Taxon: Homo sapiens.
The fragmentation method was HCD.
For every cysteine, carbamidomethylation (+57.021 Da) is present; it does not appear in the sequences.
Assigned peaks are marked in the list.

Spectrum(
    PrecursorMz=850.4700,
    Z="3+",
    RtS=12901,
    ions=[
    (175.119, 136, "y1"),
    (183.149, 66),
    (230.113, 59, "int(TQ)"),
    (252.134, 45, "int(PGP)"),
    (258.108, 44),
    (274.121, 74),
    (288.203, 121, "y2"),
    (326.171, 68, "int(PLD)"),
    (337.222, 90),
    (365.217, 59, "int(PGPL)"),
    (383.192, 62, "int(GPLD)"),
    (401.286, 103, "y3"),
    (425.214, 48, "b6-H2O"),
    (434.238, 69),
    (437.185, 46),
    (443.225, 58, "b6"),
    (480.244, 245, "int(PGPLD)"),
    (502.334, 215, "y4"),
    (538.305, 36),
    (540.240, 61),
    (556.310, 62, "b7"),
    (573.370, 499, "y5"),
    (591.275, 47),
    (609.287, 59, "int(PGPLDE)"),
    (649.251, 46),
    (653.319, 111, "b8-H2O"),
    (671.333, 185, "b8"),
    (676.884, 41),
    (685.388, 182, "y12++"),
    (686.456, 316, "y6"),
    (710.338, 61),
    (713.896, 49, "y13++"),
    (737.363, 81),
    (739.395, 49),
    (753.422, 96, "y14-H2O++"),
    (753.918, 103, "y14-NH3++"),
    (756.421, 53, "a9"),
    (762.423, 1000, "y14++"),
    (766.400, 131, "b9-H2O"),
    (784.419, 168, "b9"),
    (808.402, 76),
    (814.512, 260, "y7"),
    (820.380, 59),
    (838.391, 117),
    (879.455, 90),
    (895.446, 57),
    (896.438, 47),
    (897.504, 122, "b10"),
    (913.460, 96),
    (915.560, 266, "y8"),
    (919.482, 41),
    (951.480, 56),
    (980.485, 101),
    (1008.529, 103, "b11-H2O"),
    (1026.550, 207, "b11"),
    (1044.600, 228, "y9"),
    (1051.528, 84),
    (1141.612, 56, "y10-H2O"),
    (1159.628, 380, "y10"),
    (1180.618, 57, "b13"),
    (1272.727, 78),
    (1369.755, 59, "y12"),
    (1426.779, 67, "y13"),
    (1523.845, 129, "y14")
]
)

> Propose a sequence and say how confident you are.
LGGGSALDLLEPGPLDETQIATILR (high, 99%)

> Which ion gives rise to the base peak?
m/z 762.423 represents y14++, namely the last 14 residues (PGPLDETQIATILR), charge 2+.

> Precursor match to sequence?
Using the theoretical m/z of 850.4656, one obtains an error of +5.2 ppm.